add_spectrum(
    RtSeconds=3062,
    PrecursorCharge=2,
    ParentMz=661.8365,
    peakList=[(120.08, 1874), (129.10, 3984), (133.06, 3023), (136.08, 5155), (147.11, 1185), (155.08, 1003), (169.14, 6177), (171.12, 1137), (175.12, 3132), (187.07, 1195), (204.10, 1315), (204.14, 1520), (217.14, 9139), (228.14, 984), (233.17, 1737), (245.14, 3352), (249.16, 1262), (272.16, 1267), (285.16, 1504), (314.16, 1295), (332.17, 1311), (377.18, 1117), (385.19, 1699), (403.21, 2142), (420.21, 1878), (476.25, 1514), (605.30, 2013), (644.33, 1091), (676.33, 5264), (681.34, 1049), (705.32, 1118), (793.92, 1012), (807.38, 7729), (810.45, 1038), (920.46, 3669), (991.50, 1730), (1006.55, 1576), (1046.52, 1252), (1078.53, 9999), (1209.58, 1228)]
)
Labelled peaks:
ion	m/z
y1	175.12
a2	217.14
b2	245.14
internal SAL	272.16
b3-H2O	314.16
b3	332.17
y3	377.18
b4-H2O	385.19
b4	403.21
y4	476.25
y5	605.30
y6	676.33
y7	807.38
y8	920.46
y9	991.50
y10	1078.53
y11	1209.58
Sequence: IMSALMAEVSDR [0.99]
Modified residues: none
Formula: C54H95N15O19S2
Mass error: +16.2 ppm
Share of listed intensity explained: 57%
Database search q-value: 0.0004
From protein: ABC transporter ATP-binding protein (BTBSAS_40018, A0A1D2K9G5)
Residues: 164-175
Species: Brochothrix thermosphacta
Neutral mass: 1321.658 Da
Residues the ladder does not order: S10-D11

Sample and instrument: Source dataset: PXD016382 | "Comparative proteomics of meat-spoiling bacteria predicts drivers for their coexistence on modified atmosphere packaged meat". Recorded for this sample: material: bacterial cells; medium: meat simulation medium; time: exponential growth phase. Proteins were subjected to digestion with trypsin. The measurements used Q Exactive HF-X as the mass spectrometer and HCD for fragmentation.